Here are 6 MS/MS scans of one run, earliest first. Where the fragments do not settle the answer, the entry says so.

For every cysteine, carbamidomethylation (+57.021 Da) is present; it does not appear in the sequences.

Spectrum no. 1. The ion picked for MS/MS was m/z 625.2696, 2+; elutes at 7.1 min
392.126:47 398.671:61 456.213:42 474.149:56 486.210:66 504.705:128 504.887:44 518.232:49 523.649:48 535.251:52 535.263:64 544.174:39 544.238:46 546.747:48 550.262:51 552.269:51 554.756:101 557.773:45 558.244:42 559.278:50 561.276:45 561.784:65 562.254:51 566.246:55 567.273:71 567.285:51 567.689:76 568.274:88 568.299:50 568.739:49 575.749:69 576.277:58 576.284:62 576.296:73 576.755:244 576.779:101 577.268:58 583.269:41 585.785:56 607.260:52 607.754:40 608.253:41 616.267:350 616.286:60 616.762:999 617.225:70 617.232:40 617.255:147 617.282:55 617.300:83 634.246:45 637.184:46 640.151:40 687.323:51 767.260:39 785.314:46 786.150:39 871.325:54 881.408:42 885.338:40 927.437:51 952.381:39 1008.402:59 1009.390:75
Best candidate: QLHSS(+79.97)PGNSSR
Confidence: weak
Runners-up: QLHS(+79.97)SPGNSSR (very weak)
The peaks do not settle the modification site.
Peak assignments for the first candidate: 617.300 = y6, 871.325 = y8, 1008.402 = y9, 504.705 = y9 2+, 767.260 = y7-NH3, 535.263 = b5-H3PO4, 576.284 = precursor-H3PO4 2+, 616.267 = precursor-H2O 2+, 616.762 = precursor-NH3 2+

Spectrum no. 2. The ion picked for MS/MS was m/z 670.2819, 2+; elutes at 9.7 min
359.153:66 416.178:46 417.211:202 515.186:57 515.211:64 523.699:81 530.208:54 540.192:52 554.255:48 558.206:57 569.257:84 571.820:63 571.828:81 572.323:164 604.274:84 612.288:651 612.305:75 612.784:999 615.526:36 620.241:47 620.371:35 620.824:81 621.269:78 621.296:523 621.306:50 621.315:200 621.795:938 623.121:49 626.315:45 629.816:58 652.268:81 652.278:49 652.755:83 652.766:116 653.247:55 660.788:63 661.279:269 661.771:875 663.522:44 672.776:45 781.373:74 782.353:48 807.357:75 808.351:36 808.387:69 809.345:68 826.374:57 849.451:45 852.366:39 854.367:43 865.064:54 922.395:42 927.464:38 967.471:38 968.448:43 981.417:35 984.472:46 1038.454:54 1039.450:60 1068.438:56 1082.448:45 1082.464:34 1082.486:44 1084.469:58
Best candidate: QETESLHGSS(+79.97)GK
Confidence: weak
Runners-up: QETESLHGS(+79.97)SGK (very weak)
The peaks do not settle the modification site.
Peak assignments for the first candidate: 515.186 = y5, 852.366 = y8, 981.417 = y9, 1082.448 = y10, 359.153 = b3, 417.211 = y5-H3PO4, 984.472 = y10-H3PO4, 558.206 = b5-NH3, 807.357 = b7-H2O, 808.351 = b7-NH3, 1038.454 = b10-H3PO4, 621.296 = precursor-H3PO4 2+, 661.279 = precursor-H2O 2+, 661.771 = precursor-NH3 2+, 1039.450 = b10-H3PO4 iso1

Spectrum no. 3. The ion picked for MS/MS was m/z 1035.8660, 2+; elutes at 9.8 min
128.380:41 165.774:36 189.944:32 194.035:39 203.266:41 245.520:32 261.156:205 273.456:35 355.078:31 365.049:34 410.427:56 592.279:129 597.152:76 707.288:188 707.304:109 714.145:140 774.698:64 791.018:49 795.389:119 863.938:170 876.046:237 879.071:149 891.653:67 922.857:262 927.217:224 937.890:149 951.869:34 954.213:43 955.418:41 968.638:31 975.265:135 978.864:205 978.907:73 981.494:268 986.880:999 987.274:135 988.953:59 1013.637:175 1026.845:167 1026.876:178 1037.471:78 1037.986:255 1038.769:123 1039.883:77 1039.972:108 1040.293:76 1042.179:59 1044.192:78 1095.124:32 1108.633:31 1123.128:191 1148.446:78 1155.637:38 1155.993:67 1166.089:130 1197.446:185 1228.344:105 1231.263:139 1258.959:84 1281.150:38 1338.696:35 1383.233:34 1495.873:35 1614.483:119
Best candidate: RSDVQEES(+79.97)EGS(+79.97)DTDDNK
Confidence: very weak
Runners-up: RS(+79.97)DVQEESEGS(+79.97)DTDDNK (very weak); RSDVQEES(+79.97)EGSDT(+79.97)DDNK (very weak); RSDVQEESEGS(+79.97)DT(+79.97)DDNK (very weak)
The peaks do not settle the modification site.
Peak assignments for the first candidate: 261.156 = y2, 707.288 = y6, 1197.446 = b10, 986.880 = precursor-H3PO4 2+, 1026.845 = precursor-H2O 2+

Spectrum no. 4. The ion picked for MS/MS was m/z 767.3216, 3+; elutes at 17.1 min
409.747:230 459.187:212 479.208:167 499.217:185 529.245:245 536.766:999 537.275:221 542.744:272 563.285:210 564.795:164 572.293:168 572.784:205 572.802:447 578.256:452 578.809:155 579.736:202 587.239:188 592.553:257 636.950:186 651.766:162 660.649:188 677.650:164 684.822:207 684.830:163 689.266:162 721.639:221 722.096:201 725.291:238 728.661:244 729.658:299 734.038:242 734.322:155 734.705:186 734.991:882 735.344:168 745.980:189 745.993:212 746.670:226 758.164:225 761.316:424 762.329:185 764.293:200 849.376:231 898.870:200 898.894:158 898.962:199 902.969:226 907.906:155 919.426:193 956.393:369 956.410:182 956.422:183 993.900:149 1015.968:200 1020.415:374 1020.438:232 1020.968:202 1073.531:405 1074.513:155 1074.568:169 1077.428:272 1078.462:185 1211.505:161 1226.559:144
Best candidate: M(+15.99)LENTDNSSPSTEHS(+79.97)QGLEK
Confidence: very weak
Runners-up: M(+15.99)LENTDNSS(+79.97)PSTEHSQGLEK (very weak); M(+15.99)LENTDNSSPS(+79.97)TEHSQGLEK (very weak)
The peaks do not settle the modification site.
Peak assignments for the first candidate: 898.870 = y16 2+, 1020.415 = y18 2+, 1077.428 = b19 2+, 684.822 = y13-H3PO4 2+, 725.291 = y13-NH3 2+, 587.239 = b5-H2O, 745.980 = precursor-CH4SO 3+, 761.316 = precursor-H2O 3+

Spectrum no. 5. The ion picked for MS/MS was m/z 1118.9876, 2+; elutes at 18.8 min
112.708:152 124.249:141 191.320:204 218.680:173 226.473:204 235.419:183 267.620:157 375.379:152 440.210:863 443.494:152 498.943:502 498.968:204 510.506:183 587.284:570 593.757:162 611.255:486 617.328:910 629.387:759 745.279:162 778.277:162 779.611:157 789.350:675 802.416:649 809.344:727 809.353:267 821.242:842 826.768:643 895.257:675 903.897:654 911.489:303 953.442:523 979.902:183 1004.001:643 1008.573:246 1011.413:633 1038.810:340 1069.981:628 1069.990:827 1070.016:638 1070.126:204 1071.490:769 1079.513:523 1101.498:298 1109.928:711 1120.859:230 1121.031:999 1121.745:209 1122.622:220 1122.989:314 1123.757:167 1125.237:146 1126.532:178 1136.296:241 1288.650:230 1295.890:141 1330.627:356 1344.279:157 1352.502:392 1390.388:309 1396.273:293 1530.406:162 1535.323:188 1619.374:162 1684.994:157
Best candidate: TEEARPS(+79.97)PAPGPGTPTGT(+79.97)PTR
Confidence: very weak
Runners-up: TEEARPS(+79.97)PAPGPGTPTGTPT(+79.97)R (very weak); TEEARPS(+79.97)PAPGPGTPT(+79.97)GTPTR (very weak); TEEARPSPAPGPGT(+79.97)PTGT(+79.97)PTR (very weak)
The peaks do not settle the modification site.
Peak assignments for the first candidate: 611.255 = y5, 809.353 = y7, 903.897 = y17 2+, 587.284 = b5, 1288.650 = y14-H3PO4, 1330.627 = b14-H3PO4, 1069.990 = precursor-H3PO4 2+

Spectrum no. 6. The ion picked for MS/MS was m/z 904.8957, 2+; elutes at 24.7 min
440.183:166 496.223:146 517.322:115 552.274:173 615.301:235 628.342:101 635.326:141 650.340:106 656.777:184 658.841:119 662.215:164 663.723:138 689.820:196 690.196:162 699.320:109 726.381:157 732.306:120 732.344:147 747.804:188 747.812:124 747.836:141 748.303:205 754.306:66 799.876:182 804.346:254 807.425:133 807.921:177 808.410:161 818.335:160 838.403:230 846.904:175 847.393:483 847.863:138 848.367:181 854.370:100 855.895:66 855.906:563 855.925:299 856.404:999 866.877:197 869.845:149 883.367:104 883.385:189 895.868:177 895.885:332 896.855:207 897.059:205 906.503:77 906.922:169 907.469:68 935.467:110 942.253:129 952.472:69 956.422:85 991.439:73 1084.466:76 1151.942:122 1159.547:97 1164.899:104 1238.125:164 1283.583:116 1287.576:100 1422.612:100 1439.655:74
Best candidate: NSLPAS(+79.97)PAHQLSSS(+79.97)PR
Confidence: moderate
Runners-up: NSLPAS(+79.97)PAHQLSS(+79.97)SPR (very weak); NS(+79.97)LPASPAHQLSSS(+79.97)PR (very weak); NSLPAS(+79.97)PAHQLS(+79.97)SSPR (very weak)
The peaks do not settle the modification site.
Peak assignments for the first candidate: 854.370 = y7, 991.439 = y8, 496.223 = y8 2+, 1159.547 = y10, 747.812 = y13 2+, 804.346 = y14 2+, 847.863 = y15 2+, 818.335 = b8, 1283.583 = b12, 628.342 = y6-H3PO4, 552.274 = b6-H3PO4, 1439.655 = b14-H3PO4, 855.906 = precursor-H3PO4 2+, 895.885 = precursor-H2O 2+, 848.367 = y15 2+ iso1, 856.404 = precursor-H3PO4 2+ iso1

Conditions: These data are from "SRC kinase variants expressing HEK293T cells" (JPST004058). The specimen is from Homo sapiens. Experimental condition: strain: HEK293T; material: cell lysate; extract: TiO2 phosphopeptide enrichment; genotype: GFP only (control). Enzyme: trypsin.